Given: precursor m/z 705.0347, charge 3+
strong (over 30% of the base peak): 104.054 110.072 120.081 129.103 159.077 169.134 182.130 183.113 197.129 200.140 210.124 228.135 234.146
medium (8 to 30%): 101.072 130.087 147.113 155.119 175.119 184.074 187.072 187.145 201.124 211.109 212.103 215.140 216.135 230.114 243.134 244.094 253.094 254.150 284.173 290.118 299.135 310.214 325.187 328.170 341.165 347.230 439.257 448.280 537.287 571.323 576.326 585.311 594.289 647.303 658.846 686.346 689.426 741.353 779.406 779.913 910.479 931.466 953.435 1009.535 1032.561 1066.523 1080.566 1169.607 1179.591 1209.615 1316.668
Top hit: QVMPVIEFHDDLLQTISK (99%)
Elemental formula: C95H153N23O29S
Calculated mass: 2112.0925 Da
Explained intensity: 75%
Precursor neutral mass: 2112.082 Da
Identified fragments:
- y1, 147.11
- y2, 234.15
- y3, 347.23
- y4, 448.28
- y5, 576.33
- y6, 689.43
- y9, 1032.56
- y10, 1169.61
- y10 2+, 585.31
- y11, 1316.67
- y11 2+, 658.85
- y13 2+, 779.91
- b2, 228.14
- y1-H2O, 129.10
- y1-NH3, 130.09
- y2-H2O, 216.14
- b2-H2O, 210.12
- b2-NH3, 211.11
- b3-H2O, 341.17
- b5-H2O, 537.29
- b7-H2O, 779.41
- b11-H2O 2+, 647.30
- b16-H2O 2+, 931.47
- a1, 101.07
- a2, 200.14
- PV-CO internal, 169.13
- IS-H2O internal, 183.11
- TI-CO internal, 187.15
- PV internal, 197.13
- IS internal, 201.12
- QT-H2O internal, 212.10
- TI internal, 215.14
- QT internal, 230.11
- IE internal, 243.13
- HD internal, 253.09
- PVI internal, 310.21
- VMP internal, 328.17
- PVIE internal, 439.26
- imm. M, 104.05
- imm. H, 110.07
- imm. F, 120.08

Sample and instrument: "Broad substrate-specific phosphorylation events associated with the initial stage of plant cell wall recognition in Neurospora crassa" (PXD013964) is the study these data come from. The specimen is from Neurospora crassa. Sample details: strain: FGSC 2489; genotype: wild type; medium: Vogel's salts, pre-grown on 2% sucrose; treatment: cellobiose; dose: 0.5%; time: 2 minute. Digested with trypsin. The data come from Q Exactive.